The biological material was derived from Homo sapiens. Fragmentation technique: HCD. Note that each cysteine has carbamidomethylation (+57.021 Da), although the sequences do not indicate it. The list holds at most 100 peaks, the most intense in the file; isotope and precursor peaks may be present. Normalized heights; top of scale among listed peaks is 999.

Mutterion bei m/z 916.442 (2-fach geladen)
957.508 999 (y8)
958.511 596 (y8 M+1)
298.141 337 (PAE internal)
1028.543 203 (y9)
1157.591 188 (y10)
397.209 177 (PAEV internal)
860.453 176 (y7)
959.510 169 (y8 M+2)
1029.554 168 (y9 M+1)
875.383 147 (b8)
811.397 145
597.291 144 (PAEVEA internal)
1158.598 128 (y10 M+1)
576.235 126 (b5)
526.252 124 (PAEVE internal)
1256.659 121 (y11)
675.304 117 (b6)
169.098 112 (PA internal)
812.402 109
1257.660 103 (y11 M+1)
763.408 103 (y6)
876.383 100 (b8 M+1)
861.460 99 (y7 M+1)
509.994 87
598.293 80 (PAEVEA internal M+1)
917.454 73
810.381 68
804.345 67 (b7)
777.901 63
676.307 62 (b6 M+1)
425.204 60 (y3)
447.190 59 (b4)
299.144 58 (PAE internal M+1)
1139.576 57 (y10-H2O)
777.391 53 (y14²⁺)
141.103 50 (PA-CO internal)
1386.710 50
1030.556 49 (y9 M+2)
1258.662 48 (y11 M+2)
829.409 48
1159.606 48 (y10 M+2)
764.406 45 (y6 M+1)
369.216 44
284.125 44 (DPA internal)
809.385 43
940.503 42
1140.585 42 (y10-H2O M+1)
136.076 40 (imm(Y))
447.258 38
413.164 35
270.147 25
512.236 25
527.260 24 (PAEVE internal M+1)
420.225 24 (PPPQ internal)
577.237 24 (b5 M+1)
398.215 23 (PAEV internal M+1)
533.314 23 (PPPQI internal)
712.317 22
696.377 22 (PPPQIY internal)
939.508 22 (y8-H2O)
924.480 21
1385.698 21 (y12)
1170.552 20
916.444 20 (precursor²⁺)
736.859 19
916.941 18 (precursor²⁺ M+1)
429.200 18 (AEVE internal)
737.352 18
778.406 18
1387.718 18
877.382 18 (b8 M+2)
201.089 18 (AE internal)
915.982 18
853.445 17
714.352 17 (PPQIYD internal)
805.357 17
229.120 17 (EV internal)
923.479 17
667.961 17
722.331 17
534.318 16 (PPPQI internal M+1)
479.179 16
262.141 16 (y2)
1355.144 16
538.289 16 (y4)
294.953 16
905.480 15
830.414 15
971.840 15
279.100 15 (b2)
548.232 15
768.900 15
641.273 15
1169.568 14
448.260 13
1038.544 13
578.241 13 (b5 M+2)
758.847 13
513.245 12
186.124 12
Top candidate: YDPAEVEAPPPQIYDK (confidence 99%)
PTMs: none
Elemental formula: C84H122N18O28
Bond coverage: 11 of 15
Residues the ladder does not order: Y1-D2, P3-A4, P11-Q12, D15-K16